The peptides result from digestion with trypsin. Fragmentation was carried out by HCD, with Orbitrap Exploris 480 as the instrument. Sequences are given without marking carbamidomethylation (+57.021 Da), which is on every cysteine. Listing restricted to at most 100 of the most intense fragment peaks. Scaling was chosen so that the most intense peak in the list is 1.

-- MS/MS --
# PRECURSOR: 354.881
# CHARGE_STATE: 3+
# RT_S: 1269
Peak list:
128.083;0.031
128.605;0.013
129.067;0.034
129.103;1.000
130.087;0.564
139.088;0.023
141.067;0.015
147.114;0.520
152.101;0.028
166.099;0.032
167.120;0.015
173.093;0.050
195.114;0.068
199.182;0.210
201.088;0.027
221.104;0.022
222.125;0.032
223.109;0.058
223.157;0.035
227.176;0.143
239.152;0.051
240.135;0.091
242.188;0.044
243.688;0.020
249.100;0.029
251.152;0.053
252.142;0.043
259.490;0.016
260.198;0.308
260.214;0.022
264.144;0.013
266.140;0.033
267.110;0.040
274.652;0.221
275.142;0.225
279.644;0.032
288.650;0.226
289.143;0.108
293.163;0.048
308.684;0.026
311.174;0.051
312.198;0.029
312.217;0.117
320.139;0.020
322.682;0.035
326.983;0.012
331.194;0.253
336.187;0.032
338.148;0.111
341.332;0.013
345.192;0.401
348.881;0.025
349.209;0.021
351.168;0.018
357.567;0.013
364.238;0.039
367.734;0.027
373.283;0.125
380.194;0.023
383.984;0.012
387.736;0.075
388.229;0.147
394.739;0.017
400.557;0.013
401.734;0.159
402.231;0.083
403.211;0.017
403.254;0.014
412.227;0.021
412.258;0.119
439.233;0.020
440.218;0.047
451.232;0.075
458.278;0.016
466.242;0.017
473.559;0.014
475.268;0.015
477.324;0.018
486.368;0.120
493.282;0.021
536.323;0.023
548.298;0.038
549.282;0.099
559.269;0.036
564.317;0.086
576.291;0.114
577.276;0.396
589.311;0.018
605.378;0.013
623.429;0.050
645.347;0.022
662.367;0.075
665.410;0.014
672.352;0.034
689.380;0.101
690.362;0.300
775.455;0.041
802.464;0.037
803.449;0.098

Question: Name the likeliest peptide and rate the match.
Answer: [-17.0265]-QKAEHLIIK (confidence 99%)

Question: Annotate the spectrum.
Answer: 129.10 [y(1)-H2O] | 130.09 [y(1)-NH3] | 147.11 [y(1)] | 577.28 [b(5)] | 260.20 [y(2)] | 690.36 [b(6)] | 373.28 [y(3)] | 486.37 [y(4)] | 412.26 [y(7)^2] | 312.22 [y(5)^2] | 338.15 [internal-AEH] | 289.14 [b(5)^2] | 549.28 [a(5)] | 803.45 [b(7)] | 240.14 [b(2)] | 402.23 [b(7)^2] | 662.37 [a(6)] | 451.23 [internal-AEHL] | 223.11 [b(2)-NH3] | 311.17 [b(3)] | 623.43 [y(5)] | 293.16 [b(3)-H2O] | 440.22 [b(4)] | 242.19 [y(2)-H2O] | 775.46 [a(7)] | 364.24 [internal-HLI] | 559.27 [b(5)-H2O] | 672.35 [b(6)-H2O] | 222.13 [b(2)-H2O] | 367.73 [y(6)-H2O^2] | 348.88 [parent-H2O^3] | 380.19 [internal-EHL] | 493.28 [internal-EHLI] | 349.21 [parent-NH3^3] | 243.69 [y(4)^2] | 320.14 [internal-AEH-H2O] | 477.32 [internal-HLII] | 466.24 [internal-KAEH] | 403.25 [y(7)-H2O^2]